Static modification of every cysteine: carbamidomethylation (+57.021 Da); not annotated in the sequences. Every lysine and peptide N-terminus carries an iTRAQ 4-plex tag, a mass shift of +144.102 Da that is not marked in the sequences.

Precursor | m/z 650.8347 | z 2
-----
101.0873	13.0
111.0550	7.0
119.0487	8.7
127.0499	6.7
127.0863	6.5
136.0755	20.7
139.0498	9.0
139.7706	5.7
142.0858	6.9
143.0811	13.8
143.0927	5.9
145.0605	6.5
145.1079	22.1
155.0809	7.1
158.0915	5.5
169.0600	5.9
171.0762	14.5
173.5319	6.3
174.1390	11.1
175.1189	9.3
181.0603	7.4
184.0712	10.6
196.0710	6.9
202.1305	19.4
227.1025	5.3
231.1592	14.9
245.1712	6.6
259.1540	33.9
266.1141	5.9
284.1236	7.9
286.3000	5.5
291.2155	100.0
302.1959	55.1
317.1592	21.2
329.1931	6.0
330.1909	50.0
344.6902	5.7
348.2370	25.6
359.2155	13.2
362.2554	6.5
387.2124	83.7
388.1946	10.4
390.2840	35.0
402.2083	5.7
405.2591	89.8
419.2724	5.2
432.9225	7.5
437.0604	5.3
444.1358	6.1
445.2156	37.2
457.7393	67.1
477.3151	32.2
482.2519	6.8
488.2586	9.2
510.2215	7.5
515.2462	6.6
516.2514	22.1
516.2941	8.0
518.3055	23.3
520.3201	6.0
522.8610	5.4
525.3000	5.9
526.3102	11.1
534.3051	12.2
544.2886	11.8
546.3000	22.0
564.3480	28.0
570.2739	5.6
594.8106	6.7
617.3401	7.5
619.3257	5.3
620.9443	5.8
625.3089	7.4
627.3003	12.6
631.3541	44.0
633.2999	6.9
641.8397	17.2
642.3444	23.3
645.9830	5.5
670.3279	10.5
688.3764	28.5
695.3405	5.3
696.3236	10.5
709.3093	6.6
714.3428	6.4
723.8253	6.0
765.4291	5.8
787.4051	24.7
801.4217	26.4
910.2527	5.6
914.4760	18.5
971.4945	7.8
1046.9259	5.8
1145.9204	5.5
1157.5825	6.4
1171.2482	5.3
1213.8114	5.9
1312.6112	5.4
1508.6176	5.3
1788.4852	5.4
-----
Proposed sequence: GGAGP(+15.99)P(+15.99)GPEGGK (confidence 0.90)
PTMs: oxidation on P5 and oxidation on P6 | Precursor mass error: -8.8 ppm | Explained intensity: 56% | Bond coverage: 11 of 11 | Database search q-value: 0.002 | Protein: Collagen alpha-1(III) chain (COL3A1, P02461) | Species: Homo sapiens | Order not fixed by the main ion series: none
Fragment annotation:
291.22: y1
405.26: y3
387.21: b4
457.74: y8 2+
302.20: a3
330.19: b3
631.35: y5
259.15: b2
688.38: y6
801.42: y7
348.24: y2
642.34: precursor-H2O 2+ 13C
145.11: cleaved tag
202.13: b1
914.48: y8
641.84: precursor-H2O 2+
231.16: a2
171.08: int(GP(+15.99))
143.08: int(GP(+15.99)-CO)
359.22: a4
534.31: y4
174.14: a1
670.33: b7
516.29: y4-H2O
284.12: int(GP(+15.99)P(+15.99))
971.49: y9
510.22: int(P(+15.99)P(+15.99)GPE)
155.08: int(GP)
482.25: b5-H2O
127.09: int(GP-CO)
344.69: y6 2+
227.10: int(P(+15.99)P(+15.99))

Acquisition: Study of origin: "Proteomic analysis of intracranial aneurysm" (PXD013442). Source species: Homo sapiens. Sample details: material: brain vessel tissue; groups in itraq mix: control and three intracranial aneurysm subgroups (pooled). The peptides result from digestion with trypsin. Spectra were acquired by HCD fragmentation; the instrument was LTQ Orbitrap.